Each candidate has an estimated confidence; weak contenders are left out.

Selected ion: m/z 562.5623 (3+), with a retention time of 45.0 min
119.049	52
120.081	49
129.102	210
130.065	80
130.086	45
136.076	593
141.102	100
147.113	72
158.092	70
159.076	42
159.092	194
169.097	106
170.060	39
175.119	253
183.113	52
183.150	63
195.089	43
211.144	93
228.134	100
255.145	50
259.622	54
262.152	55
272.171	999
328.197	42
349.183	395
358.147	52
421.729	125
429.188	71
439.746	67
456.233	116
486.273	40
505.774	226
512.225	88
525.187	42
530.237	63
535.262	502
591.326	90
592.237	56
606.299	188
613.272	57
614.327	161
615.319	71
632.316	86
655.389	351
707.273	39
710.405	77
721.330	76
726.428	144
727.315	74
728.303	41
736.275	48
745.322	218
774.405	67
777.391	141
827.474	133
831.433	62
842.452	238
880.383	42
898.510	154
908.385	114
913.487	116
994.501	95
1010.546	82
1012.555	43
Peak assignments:
y1 +R	175.119
y2 +S	262.152
y3 +S	349.183
y4 +W	535.262
y5 +A	606.299
y6 +D	721.330
b2 +AS	159.076
b5 +IND(al)	525.187
y1-NH3	158.092
y4-NH3 2+	259.622
immonium W	159.092
Hits:
* ASINDPNDNDAWSSR and an aluminium ion in place of three protons (+23.958 Da), position not fixed by the fragments, high
Protein match: TonB-dependent receptor, plug (PBR_0363, D8DY14)
Position in protein: 985-999
Species: Segatella baroniae

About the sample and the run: The sample material stems from Segatella baroniae B14. The sample: strain: B14; material: cells; medium: M2-B. Protease for the digest: trypsin. Precursors were fragmented using HCD; instrument: Q Exactive HF.